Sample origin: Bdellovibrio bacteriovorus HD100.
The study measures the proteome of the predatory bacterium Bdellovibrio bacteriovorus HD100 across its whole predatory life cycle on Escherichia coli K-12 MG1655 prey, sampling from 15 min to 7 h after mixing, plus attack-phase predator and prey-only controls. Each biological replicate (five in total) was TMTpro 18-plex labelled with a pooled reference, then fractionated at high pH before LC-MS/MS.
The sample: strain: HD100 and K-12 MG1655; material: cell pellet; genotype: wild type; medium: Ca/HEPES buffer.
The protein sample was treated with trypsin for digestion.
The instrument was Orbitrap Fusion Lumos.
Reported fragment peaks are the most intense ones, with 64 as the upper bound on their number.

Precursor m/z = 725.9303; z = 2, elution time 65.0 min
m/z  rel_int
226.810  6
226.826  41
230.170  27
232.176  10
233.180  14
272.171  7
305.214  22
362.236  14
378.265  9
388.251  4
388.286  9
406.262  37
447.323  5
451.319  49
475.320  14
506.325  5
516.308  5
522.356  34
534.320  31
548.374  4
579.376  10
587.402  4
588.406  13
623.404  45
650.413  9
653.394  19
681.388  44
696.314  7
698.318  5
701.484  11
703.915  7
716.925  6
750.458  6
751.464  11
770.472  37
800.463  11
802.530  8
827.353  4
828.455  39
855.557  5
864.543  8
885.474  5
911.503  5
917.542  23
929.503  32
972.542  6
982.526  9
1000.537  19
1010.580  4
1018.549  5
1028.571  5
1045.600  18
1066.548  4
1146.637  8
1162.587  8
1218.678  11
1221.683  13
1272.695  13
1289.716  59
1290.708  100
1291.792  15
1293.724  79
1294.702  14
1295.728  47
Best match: (+304.21)-TQFFTAK(+304.21) (confident, 99%)
Modifications: a TMTpro tag on the N-terminus and a TMTpro tag on K7; Molecular formula: C56[13C]14H109N11[15N]4O17; Error: -1.1 ppm; Explained intensity: 44%; Backbone bonds with an ion: 6 of 6; Taxon: Bdellovibrio bacteriovorus; Measured neutral mass: 1449.846 Da; Residues the ladder does not order: none
Fragment matches: 305.214 (whole tag), 378.265 (a1), 406.262 (b1), 451.319 (y1), 506.325 (a2), 516.308 (b2-H2O), 522.356 (y2), 534.320 (b2), 623.404 (y3), 653.394 (a3), 681.388 (b3), 716.925 (prec-H2O^2), 770.472 (y4), 800.463 (a4), 828.455 (b4), 917.542 (y5), 929.503 (b5), 972.542 (a6), 982.526 (b6-H2O), 1000.537 (b6), 1028.571 (y6-NH3), 1045.600 (y6)
Probable co-eluting peptide: (+304.21)-GIILTAQK(+304.21), 2+, precursor 726.47. Ions: 475.320 (b2), 579.376 (y2), 588.406 (b3), 650.413 (y3), 701.484 (b4), 751.464 (y4), 802.530 (b5), 864.543 (y5)